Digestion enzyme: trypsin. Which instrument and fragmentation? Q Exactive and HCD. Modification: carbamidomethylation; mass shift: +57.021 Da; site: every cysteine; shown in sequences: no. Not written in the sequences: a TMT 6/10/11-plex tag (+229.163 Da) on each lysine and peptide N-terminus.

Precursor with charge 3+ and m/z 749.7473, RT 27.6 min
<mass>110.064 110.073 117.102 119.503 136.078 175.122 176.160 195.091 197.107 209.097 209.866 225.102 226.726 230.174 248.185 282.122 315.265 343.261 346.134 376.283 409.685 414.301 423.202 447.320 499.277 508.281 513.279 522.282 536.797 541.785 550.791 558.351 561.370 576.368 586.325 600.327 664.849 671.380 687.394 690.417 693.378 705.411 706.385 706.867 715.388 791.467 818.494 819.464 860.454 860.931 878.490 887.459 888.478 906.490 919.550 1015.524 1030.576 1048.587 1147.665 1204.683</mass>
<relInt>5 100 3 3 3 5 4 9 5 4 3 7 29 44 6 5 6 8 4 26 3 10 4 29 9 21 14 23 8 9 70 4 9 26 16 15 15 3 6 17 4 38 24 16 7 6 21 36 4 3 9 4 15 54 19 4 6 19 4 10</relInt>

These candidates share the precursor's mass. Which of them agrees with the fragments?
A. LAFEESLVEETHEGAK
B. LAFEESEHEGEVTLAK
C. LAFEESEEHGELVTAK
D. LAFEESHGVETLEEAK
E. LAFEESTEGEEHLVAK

The peptide is LAFEESHGVETLEEAK (D). Per candidate, the matched b and y ions number 9 for A, 9 for B, 9 for C, 21 for D and 9 for E.

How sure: 99%
Peak identities: imm. H (110.073); b8++ (550.791); b6+ (906.490); tag ion (230.174); y4+ (705.411); b5+ (819.464); y2+ (447.320); y3+ (576.368); y1+ (376.283); y11-NH3++ (706.385); b7++ (522.282); y5+ (818.494); y6+ (919.550); y7+ (1048.587); b4+ (690.417); b10++ (664.849); b9++ (600.327); b6-H2O+ (888.478); b7-H2O++ (513.279); b2+ (414.301); y9+ (1204.683); a6+ (878.490); b3+ (561.370); b8-H2O++ (541.785); internal HG (195.091); b1+ (343.261); b11++ (715.388); internal SH (225.102); y4-H2O+ (687.394); a5+ (791.467); a1+ (315.265); y7-H2O+ (1030.576); internal SH-CO (197.107); internal SHG (282.122); internal HGVE (423.202); y8+ (1147.665); y3-H2O+ (558.351); internal EES (346.134); y10++ (671.380)